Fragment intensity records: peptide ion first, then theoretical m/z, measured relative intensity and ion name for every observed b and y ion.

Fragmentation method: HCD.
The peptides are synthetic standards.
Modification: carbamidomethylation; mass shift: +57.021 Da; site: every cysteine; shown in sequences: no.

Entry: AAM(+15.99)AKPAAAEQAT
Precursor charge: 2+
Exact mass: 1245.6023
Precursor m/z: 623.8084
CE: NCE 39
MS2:
120.066 53 y1
143.081 40 b2
191.103 28 y2
290.117 100 b3
319.161 6 y3
361.154 55 b4
364.692 12 b8²⁺
400.210 19 b9²⁺
464.731 9 b10²⁺
489.249 13 b5
586.302 19 b6
657.339 41 b7
728.376 52 b8
758.368 5 y8
799.413 59 b9
928.456 37 b10
1056.514 5 b11
END

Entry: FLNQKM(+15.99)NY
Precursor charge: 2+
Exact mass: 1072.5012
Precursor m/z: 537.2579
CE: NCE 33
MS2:
182.081 72 y1
261.160 81 b2
296.124 10 y2
375.203 18 b3
407.182 6 y6²⁺
443.159 23 y3
503.261 14 b4
571.254 61 y4
699.313 20 y5
778.392 12 b6
813.356 100 y6
892.435 14 b7
926.440 16 y7
END

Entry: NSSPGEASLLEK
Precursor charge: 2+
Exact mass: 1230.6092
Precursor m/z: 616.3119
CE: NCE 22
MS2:
147.113 2 y1
202.082 68 b2
276.155 3 y2
289.114 18 b3
389.239 2 y3
472.258 52 y9²⁺
515.774 41 y10²⁺
559.290 5 y11²⁺
572.231 2 b6
589.356 3 y5
660.393 7 y6
789.435 2 y7
846.457 6 y8
943.509 100 y9
1030.542 21 y10
END

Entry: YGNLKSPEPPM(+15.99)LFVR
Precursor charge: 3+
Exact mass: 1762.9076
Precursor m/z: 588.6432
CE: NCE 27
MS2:
175.119 2 y1
221.092 5 b2
335.135 6 b3
380.703 3 b7²⁺
389.718 9 y6²⁺
421.256 3 y3
438.244 100 y7²⁺
445.224 5 b8²⁺
448.219 4 b4
493.751 5 b9²⁺
534.340 6 y4
542.277 2 b10²⁺
576.314 4 b5
658.855 4 y11²⁺
663.346 8 b6
681.375 5 y5
760.399 3 b7
772.419 3 y13²⁺
778.428 23 y6
800.929 6 y14²⁺
875.481 18 y7
889.441 37 b8
986.494 2 b9
1101.576 2 y9
1188.608 2 y10
END

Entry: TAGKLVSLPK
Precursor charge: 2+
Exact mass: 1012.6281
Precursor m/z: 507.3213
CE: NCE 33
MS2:
147.113 14 y1
173.092 20 b2
230.114 4 b3
244.166 100 y2
357.250 6 y3
358.208 6 b4
392.768 6 y7²⁺
421.279 33 y8²⁺
444.282 14 y4
456.797 26 y9²⁺
471.293 12 b5
543.350 21 y5
570.361 10 b6
656.434 38 y6
770.477 17 b8
784.529 5 y7
841.551 33 y8
912.588 3 y9
END

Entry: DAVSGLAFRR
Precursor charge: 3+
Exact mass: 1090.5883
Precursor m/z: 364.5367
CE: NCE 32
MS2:
175.119 44 y1
187.071 23 b2
275.166 5 y4²⁺
331.220 2 y2
331.708 7 y5²⁺
360.219 19 y6²⁺
403.735 100 y7²⁺
453.269 46 y8²⁺
478.288 4 y3
488.788 5 y9²⁺
549.326 5 y4
614.314 6 b7
719.431 5 y6
806.463 8 y7
END

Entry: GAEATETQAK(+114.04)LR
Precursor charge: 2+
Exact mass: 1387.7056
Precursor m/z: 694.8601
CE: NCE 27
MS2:
129.066 22 b2
175.119 17 y1
258.108 36 b3
288.203 22 y2
329.146 21 b4
415.746 4 y6²⁺
430.193 22 b5
530.341 26 y3
530.791 13 y8²⁺
559.236 11 b6
566.309 28 y9²⁺
601.378 43 y4
630.831 19 y10²⁺
660.284 10 b7
666.349 6 y11²⁺
729.437 47 y5
788.342 5 b8
830.484 97 y6
859.379 4 b9
959.527 82 y7
1060.575 100 y8
1101.517 9 b10
1131.612 31 y9
1214.601 6 b11
1260.654 5 y10
END